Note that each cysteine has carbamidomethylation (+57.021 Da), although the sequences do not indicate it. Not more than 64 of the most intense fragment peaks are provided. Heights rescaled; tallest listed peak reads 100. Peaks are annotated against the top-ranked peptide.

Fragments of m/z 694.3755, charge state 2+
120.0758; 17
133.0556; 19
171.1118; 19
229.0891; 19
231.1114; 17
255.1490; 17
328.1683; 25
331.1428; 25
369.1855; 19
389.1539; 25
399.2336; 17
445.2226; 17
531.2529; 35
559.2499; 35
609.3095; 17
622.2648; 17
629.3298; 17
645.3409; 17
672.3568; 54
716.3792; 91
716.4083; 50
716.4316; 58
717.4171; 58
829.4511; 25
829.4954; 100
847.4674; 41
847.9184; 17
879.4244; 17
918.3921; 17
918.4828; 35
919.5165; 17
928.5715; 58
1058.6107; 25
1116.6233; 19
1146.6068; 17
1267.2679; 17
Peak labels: 171.1118 b2, 255.1490 y2-NH3, 331.1428 b3, 559.2499 b5, 609.3095 y10++, 716.4083 y6, 829.4954 y7, 928.5715 y8
Assignment: GLCEVIPFTVPR
Confidence: highly likely, 90%
Mods: only the fixed ones | Elemental formula: C63H102N16O17S | Intensity explained: 30% | Source protein: Coronin (D915_002929, A0A4E0RC47) | Location: 344-355 | Observed mass: 1386.736 Da | Residues whose order the peaks leave open: G1-L2, P7-R12

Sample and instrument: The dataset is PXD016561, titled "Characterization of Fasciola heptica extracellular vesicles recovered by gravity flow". This one is from Fasciola hepatica. The study characterises the protein cargo of extracellular vesicles released in vitro by adult Fasciola hepatica and isolated by a gravity flow dialysis method, comparing it with vesicles from differential centrifugation, and tests their immunomodulatory effects on murine dendritic cells. The deposited data are a shotgun proteomics identification of the gravity-flow vesicles. Cleaved with trypsin.